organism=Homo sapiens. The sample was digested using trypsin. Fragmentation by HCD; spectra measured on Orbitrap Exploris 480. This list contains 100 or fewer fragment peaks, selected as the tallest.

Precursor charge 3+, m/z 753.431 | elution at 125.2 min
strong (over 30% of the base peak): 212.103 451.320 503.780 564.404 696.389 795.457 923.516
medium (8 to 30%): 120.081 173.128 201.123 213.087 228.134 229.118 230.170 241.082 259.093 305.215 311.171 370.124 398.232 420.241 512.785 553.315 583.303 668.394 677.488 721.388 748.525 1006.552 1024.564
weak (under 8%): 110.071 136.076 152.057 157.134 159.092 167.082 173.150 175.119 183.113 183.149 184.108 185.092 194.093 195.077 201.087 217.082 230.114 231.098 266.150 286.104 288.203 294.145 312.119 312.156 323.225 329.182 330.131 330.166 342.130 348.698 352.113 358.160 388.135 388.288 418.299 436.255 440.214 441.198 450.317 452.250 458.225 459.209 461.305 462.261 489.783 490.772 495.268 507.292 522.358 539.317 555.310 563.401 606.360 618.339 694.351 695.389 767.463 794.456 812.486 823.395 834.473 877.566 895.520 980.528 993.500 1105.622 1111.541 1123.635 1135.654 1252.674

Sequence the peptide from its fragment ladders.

The precursor at m/z 753.431, charge 3+, has a neutral mass of 2257.271 Da.

Series: y; read from: C-terminus; start: water plus a proton (19.018):
y1 451.320: +432.302 = K(+304.21)
y2 564.404: +113.084 = L/I
y3 677.488: +113.084 = L/I
y4 748.525: +71.037 = A
y5 877.566: +129.041 = E
y7 1135.654: +258.088 = maybe E + E
Delta (MH+ - last y): 1122.62 = a gap, not read here

Reading from the N-terminal end, the b series starts at a proton (1.007):
b1 420.241: +419.234 = D with the terminal +304.21
b2 583.303: +163.062 = Y
b3 696.389: +113.086 = L/I
b4 795.457: +99.068 = V
b5 923.516: +128.059 = Q
b6 1024.564: +101.048 = T
b7 1123.635: +99.071 = V
b8 1252.674: +129.039 = E

Across the two ladders, b 1252.674 to the complement of y 877.566: 129.05 = E

It matches [TMTpro]-DYLVQTVEEEALIK[TMTpro], which is 2257.270 Da by calculation. The masses do not tell L from I, so that choice is not read from the ladders.

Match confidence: almost certain, 99%
Peak labels: immonium Y at 136.076 | TV-CO internal at 173.128 | TV-H2O internal at 183.113 | EA internal at 201.087 | TV internal at 201.123 | QT-H2O internal at 212.103 | VQ internal at 228.134 | VE internal at 229.118 | QT internal at 230.114 | EE-CO internal at 231.098 | EE-H2O internal at 241.082 | EE internal at 259.093 | intact tag at 305.215 | VQT-H2O internal at 311.171 | EEA-H2O internal at 312.119 | TVE-H2O internal at 312.156 | VQT internal at 329.182 | EEA internal at 330.131 | TVE internal at 330.166 | VEE internal at 358.160 | EEE-H2O internal at 370.124 | EEE internal at 388.135 | b1 at 420.241 | y1 at 451.320 | QTVE internal at 458.225 | TVEE internal at 459.209 | a2 at 555.310 | y2 at 564.404 | b2 at 583.303 | y9++ at 668.394 | y3 at 677.488 | b3 at 696.389 | y4 at 748.525 | a4 at 767.463 | b4 at 795.457 | y5 at 877.566 | a5 at 895.520 | b5 at 923.516 | b6-H2O at 1006.552 | b6 at 1024.564 | b7-H2O at 1105.622 | b7 at 1123.635 | y7 at 1135.654 | b8 at 1252.674